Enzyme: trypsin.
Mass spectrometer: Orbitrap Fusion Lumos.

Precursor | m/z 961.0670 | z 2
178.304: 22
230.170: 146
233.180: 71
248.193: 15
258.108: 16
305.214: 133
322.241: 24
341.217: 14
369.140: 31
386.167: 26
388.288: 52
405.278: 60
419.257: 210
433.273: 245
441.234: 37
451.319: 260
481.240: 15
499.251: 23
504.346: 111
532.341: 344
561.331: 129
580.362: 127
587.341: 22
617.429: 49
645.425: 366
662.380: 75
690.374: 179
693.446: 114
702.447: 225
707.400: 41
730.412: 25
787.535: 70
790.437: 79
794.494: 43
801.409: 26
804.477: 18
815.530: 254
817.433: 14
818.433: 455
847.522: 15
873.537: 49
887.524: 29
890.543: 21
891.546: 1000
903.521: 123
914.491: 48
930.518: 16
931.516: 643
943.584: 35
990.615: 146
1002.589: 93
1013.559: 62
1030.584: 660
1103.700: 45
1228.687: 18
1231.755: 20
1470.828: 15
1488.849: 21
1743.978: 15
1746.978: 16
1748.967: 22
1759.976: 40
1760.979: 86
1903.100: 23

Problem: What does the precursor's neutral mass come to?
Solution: Applying (m/z − 1.00728) × 2 yields 1920.119 Da.

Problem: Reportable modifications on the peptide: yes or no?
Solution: Yes. Modification list: a TMTpro tag on the N-terminus and a TMTpro tag on K11.

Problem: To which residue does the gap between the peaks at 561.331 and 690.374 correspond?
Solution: The residue matching the gap of 129.043 is glutamate (E), residue mass 129.043.

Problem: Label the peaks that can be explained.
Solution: 451.319 is y1, 580.362 is y2, 693.446 is y3, 794.494 is y4, 891.546 is y5, 990.615 is y6, 1103.700 is y7, 1231.755 is y8, 1488.849 is y10, 433.273 is b1, 561.331 is b2, 690.374 is b3, 818.433 is b4, 931.516 is b5, 1030.584 is b6, 1228.687 is b8, 873.537 is y5-H2O, 801.409 is b4-NH3, 914.491 is b5-NH3, 1013.559 is b6-NH3, 405.278 is a1, 662.380 is a3, 790.437 is a4, 903.521 is a5, 1002.589 is a6, 258.108 is internal-QE, 341.217 is internal-QLV, 386.167 is internal-QEQ, 441.234 is internal-PTLE, 499.251 is internal-QEQL, 305.214 is tag ion

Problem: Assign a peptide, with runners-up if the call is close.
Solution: [TMTpro]-QQEQLVPTLEK[TMTpro]
Conf.: secure

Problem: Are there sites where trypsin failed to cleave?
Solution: No.